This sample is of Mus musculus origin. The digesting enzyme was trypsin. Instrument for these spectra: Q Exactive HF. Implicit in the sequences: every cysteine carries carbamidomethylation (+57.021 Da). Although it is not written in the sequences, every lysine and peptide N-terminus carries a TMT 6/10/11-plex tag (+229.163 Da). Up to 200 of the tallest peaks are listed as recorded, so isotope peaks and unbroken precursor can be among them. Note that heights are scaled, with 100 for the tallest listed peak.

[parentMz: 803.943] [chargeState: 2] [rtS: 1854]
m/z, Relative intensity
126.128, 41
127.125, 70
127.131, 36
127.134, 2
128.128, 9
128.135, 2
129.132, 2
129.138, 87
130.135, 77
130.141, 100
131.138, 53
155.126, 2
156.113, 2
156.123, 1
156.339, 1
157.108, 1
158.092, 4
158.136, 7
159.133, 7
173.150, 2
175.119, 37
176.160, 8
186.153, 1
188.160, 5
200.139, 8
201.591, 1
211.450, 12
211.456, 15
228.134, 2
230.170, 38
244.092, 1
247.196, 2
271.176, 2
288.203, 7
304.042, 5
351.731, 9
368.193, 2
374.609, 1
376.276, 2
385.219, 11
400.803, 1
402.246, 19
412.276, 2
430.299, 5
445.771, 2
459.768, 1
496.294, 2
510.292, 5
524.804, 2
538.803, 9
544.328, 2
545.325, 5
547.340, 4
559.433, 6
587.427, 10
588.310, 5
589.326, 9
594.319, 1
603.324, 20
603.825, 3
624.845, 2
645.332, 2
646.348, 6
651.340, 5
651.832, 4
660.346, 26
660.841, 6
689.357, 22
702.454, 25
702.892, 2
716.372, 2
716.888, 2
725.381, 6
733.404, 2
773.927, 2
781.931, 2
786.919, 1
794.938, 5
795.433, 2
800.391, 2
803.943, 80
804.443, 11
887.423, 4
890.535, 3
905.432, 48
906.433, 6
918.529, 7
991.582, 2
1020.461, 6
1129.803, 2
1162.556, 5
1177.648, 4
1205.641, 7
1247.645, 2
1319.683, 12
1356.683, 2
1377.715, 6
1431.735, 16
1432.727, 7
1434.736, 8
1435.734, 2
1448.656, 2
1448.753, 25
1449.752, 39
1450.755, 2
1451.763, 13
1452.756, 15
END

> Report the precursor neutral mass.
The expression (m/z − 1.00728) × 2 evaluates to 1605.871 Da.

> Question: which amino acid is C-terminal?
Arginine (R)

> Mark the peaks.
y1 175.119 | y2 288.203 | y3 402.246 | y5 588.310 | y6 689.357 | y8 905.432 | y9 1020.461 | b1 587.427 | b2 702.454 | b4 918.529 | b5(2+) 510.292 | b6(2+) 538.803 | b7 1205.641 | b7(2+) 603.324 | b8 1319.683 | b8(2+) 660.346 | b9(2+) 716.888 | y1-18 157.108 | y1-17 158.092 | y2-17 271.176 | y3-17 385.219 | y7-18 800.391 | y8-18 887.423 | b7-18(2+) 594.319 | b8-18(2+) 651.340 | b8-17(2+) 651.832 | a1 559.433 | a4 890.535 | a7 1177.648 | p-18(2+) 794.938 | p(2+) 803.943 | int NI-28 200.139 | int NI 228.134 | int EN 244.092 | whole tag 230.170 | reporter 126.128 | reporter 127.125 | reporter 127.131 | reporter 127.134 | reporter 128.128 | reporter 128.135 | reporter 129.132 | reporter 129.138 | reporter 130.135 | reporter 130.141 | reporter 131.138 | b7(2+) isotope 603.825 | p-18(2+) isotope 795.433 | p(2+) isotope 804.443 | y8 isotope 906.433

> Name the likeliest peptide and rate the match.
1. KDSETGENIR [0.99]

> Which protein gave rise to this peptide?
Stress-70 protein, mitochondrial (Hspa9, P38647), residues 625 to 634.

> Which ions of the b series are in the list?
b1, b2, b4, b5, b6, b7, b8 and b9.

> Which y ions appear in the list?
y1, y2, y3, y5, y6, y8 and y9.